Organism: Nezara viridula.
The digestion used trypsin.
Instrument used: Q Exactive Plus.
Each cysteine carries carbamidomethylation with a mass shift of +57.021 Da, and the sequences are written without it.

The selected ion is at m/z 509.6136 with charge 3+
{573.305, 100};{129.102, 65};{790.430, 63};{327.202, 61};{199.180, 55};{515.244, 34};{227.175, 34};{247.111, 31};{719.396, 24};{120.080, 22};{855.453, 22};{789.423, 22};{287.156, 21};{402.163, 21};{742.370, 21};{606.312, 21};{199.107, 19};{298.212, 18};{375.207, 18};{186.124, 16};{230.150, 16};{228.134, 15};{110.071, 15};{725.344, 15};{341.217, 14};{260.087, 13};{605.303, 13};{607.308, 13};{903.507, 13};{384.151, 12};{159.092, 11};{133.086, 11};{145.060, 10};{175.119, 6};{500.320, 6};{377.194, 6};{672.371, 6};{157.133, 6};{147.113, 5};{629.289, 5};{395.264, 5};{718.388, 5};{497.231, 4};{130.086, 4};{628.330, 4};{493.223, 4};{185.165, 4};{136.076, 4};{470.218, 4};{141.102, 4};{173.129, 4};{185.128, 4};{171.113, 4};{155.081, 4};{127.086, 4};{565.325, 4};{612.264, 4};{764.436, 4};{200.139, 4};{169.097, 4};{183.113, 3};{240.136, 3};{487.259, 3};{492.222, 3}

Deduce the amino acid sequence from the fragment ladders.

The 3+ precursor ion, m/z 509.6136, has neutral mass 1525.819 Da.

Here is the y series, read from the C-terminus and starting from water plus a proton (19.018):
y2 247.111: +228.093 = a gap that may be D + L/I, or E + V, or M + P, or N + N (this step gives no order)
y3 375.207: +128.096 = K
y5 573.305: +198.098 = a gap that may be P + T (this step gives no order)
y6 672.371: +99.066 = V
Last y ion to MH+: 854.46 = an unread stretch

b ions, from the N-terminus, starting at a proton (1.007):
b2 145.060: +144.053 = a gap that may be G + S (this step gives no order)
b3 260.087: +115.027 = D
b5 402.163: +142.076 = maybe A + A
b6 515.244: +113.081 = L/I
b7 628.330: +113.086 = L/I
b8 742.370: +114.040 = N
b9 855.453: +113.083 = L/I

Together the steps give [144.053]D[142.076]LLNLV[198.098]K[228.093], with each open stretch written as its mass. I and L are not distinguished.

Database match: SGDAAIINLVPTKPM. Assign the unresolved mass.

144.053 Da is SG, whose residues add up to 144.053.
142.076 Da is AA, whose residues add up to 142.074.
198.098 Da is PT, whose residues add up to 198.100.
228.093 Da is PM, whose residues add up to 228.093.
Whole peptide: calculated 1525.817 Da, measured 1525.819.

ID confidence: almost certain
Interpreted peaks: [(247.11, "y2"), (375.21, "y3"), (573.31, "y5"), (287.16, "y5++"), (672.37, "y6"), (145.06, "b2"), (260.09, "b3"), (402.16, "b5"), (515.24, "b6"), (628.33, "b7"), (742.37, "b8"), (855.45, "b9"), (384.15, "b5-H2O"), (497.23, "b6-H2O"), (725.34, "b8-NH3"), (298.21, "int AII"), (327.20, "int NLV"), (341.22, "int IIN")]